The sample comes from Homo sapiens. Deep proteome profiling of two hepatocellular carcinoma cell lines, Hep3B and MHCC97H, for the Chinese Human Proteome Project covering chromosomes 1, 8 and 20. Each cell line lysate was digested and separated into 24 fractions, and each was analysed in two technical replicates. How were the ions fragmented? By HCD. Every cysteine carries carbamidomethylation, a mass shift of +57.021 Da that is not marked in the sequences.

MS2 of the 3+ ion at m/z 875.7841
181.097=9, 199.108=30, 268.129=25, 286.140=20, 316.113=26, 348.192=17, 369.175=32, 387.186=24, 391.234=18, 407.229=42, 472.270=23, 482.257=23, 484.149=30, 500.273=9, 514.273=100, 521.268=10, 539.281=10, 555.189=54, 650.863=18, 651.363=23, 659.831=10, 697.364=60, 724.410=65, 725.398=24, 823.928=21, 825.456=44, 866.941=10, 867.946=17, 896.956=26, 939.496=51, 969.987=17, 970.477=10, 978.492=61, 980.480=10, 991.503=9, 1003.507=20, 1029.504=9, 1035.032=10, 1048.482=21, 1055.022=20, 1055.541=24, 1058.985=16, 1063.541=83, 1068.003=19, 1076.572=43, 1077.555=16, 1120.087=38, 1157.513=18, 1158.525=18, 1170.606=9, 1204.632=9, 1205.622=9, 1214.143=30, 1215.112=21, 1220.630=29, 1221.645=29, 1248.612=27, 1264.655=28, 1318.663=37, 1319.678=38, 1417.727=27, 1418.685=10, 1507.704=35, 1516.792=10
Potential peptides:
1. PTSTLGIYFEVVNQHNTPIPQGGR (99%)
Mods: none | Formula: C117H181N33O36 | Theoretical neutral mass: 2624.3347 Da | Cleavages seen: 17 of 23
Peak annotations: b2-H2O at 181.097 | b2 at 199.108 | b3-H2O at 268.129 | b3 at 286.140 | b4-H2O at 369.175 | b4 at 387.186 | b5-H2O at 482.257 | b5 at 500.273 | y5 at 514.273 | b6-H2O at 539.281 | y12^2+ at 659.831 | y7 at 724.410 | y8 at 825.456 | y16^2+ at 896.956 | y9 at 939.496 | y17-NH3^2+ at 969.987 | y17^2+ at 978.492 | y18^2+ at 1035.032 | y19-NH3^2+ at 1055.022 | y19^2+ at 1063.541 | y10 at 1076.572 | y20^2+ at 1120.087 | y21^2+ at 1170.606 | y11 at 1204.632 | y22-NH3^2+ at 1205.622 | y23^2+ at 1264.655 | y12 at 1318.663 | y12 13C at 1319.678 | y13 at 1417.727 | y14 at 1516.792